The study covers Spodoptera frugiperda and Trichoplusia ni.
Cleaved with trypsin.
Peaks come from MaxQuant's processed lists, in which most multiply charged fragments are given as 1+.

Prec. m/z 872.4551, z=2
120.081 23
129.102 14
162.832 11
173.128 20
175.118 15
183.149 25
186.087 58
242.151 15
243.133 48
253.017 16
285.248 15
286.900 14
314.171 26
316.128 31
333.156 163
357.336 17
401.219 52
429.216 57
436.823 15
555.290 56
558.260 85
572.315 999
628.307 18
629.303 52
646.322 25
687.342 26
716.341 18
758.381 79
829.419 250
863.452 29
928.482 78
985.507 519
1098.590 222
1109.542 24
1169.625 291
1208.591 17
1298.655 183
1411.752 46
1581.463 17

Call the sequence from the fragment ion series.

The precursor m/z of 872.4551 at charge 2+ translates to a neutral mass of 1742.896 Da.

Beginning at water plus a proton (19.018), read the y ions from the C-terminus:
y1 175.118: +156.100 = R
y(n) 572.315: +397.197 = an unresolved gap
y(n) 687.342: +115.027 = D
y(n) 758.381: +71.039 = A
y(n) 829.419: +71.038 = A
y(n) 928.482: +99.063 = V
y(n) 985.507: +57.025 = G
y(n) 1098.590: +113.083 = L/I
y(n) 1169.625: +71.035 = A
y(n) 1298.655: +129.030 = E
y(n) 1411.752: +113.097 = L/I
Step from the final y ion to the whole peptide (MH+): 332.15 = an unresolved gap

Beginning at a proton (1.007), read the b ions from the N-terminus:
b2 186.087: +185.080 = a gap, perhaps A + N, or G + Q
b3 333.156: +147.069 = F
b(n) 646.322: +313.166 = an unresolved gap

Reading, N- to C-terminus: {185.080}FLEALGVAAD{397.197}R (unresolved stretches are given as masses). Read L as L or I.

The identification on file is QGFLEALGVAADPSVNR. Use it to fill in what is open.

185.080: QG, 185.080 by calculation
397.197: PSVN, 397.196 by calculation
Whole peptide: calculated 1742.895 Da, measured 1742.896.

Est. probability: 99%
Peaks accounted for:
120.081,F immonium
175.118,y1
186.087,b2
242.151,ALG internal
243.133,LE internal
314.171,LEA internal
316.128,b3-NH3
333.156,b3
429.216,b4-NH3
555.290,y5-NH3
558.260,b5-NH3
572.315,y5
628.307,b6-H2O
646.322,b6
687.342,y6
758.381,y7
829.419,y8
863.452,p-H2O++
928.482,y9
985.507,y10
1098.590,y11
1169.625,y12
1298.655,y13
1411.752,y14